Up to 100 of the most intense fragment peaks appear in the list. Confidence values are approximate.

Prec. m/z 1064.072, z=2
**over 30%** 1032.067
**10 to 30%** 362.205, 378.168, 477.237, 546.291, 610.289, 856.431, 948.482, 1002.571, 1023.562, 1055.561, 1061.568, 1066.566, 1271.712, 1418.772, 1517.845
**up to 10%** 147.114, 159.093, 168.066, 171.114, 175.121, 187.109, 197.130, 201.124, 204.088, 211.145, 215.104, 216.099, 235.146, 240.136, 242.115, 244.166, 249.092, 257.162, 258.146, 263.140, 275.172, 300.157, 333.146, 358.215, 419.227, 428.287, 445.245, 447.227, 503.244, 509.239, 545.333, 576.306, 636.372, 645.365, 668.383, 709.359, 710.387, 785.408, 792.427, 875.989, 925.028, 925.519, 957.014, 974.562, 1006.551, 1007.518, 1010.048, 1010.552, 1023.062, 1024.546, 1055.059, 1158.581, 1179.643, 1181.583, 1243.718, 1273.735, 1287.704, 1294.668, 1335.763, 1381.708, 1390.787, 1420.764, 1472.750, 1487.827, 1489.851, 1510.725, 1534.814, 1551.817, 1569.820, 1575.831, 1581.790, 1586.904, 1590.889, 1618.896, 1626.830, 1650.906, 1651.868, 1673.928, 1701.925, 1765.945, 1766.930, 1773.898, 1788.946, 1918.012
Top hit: DVYVVTDRIPIFVTM[+15.9949]SQK
Estimated probability: 0.99
Chemical formula: C96H155N23O29S | Theoretical neutral mass: 2126.1082 Da | Intensity explained: 74% | Cleavages seen: 15 of 17 | Protein's organism: Equus caballus | Observed mass: 2126.129 Da
Peak annotations:
y1 147.114
y2 275.172
y3 362.205
y4 509.239
y5 610.289
y6 709.359
y7 856.431
y9 1066.566
y10 1179.643
y11 1335.763
y11²⁺ 668.383
y13 1551.817
y14 1650.906
y16²⁺ 957.014
y17²⁺ 1006.551
b2 215.104
b3 378.168
b4 477.237
b5 576.306
b8 948.482
b9 1061.568
b11 1271.712
b12 1418.772
b13 1517.845
b14 1618.896
b15 1765.945
y2-H2O 257.162
y2-NH3 258.146
y4-CH4SO 445.245
y5-CH4SO 546.291
y6-CH4SO 645.365
y7-CH4SO 792.427
y9-CH4SO 1002.571
y13-CH4SO 1487.827
y13-NH3 1534.814
y14-CH4SO 1586.904
b15-CH4SO 1701.925
a2 187.109
a11 1243.718
a12 1390.787
a13 1489.851
a14 1590.889
precursor-CH4SO²⁺ 1032.067
precursor-H2O²⁺ 1055.059
precursor-NH3²⁺ 1055.561
internal-VT 201.124
internal-IP 211.145
internal-SQ 216.099
internal-VY-CO 235.146
internal-TM[+15.9949] 249.092
internal-VY 263.140
internal-PIF 358.215

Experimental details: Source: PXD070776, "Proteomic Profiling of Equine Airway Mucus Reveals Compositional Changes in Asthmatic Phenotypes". The sample derives from Equus caballus. Experimental condition: material: airway mucus from bronchoalveolar lavage fluid; extract: Alcian Blue precipitated mucus pellet, FASP tryptic digest. Enzyme used for proteolysis: trypsin. The peptide ions were fragmented by HCD; the mass spectrometer was Q Exactive HF.